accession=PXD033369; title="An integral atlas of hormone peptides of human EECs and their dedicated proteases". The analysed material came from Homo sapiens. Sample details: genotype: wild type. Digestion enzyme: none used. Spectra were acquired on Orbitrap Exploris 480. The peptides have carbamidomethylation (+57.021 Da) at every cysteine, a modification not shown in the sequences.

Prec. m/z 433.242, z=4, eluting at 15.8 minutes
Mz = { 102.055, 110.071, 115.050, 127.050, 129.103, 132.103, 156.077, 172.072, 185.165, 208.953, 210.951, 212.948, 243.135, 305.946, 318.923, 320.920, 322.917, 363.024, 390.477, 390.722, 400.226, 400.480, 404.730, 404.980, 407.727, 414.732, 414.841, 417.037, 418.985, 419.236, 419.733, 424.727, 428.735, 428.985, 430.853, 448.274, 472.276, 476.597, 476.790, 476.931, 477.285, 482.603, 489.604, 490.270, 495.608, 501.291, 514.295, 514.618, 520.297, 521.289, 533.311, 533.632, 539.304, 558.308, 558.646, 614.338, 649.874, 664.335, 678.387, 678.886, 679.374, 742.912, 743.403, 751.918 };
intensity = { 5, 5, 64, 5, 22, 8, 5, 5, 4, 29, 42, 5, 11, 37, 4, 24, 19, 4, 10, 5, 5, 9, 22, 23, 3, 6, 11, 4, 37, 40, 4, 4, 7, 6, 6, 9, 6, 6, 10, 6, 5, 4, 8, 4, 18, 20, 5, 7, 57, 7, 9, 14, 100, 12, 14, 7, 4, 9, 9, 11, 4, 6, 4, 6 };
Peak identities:
y1	132.103
y6	664.335
y13³⁺	472.276
y14³⁺	501.291
y15³⁺	520.297
y15⁴⁺	390.477
y16³⁺	539.304
y16⁴⁺	404.730
y17³⁺	558.308
y17⁴⁺	418.985
b2	115.050
b3	172.072
y2-H2O	243.135
y14-NH3²⁺	742.912
prec-H2O⁴⁺	428.735
prec-NH3⁴⁺	428.985
int PLKSGM	614.338
Imm-E	102.055
y16⁴⁺ iso1	404.980
y17⁴⁺ iso1	419.236
y17³⁺ iso1	558.646
Best match: GGGGSAGRKPLKSGMKEL
Probability correct: 90%
Alternatives: none found
Monoisotopic mass: 1728.9305 Da; Intensity explained: 53%; Bond coverage: 7 of 17; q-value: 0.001; Protein: Insulin-like growth factor-binding protein 2 (IGFBP2, P18065); Position in protein: 171-188; Precursor neutral mass: 1728.939 Da; Order not shown by the fragments: A6-K12, S13-E17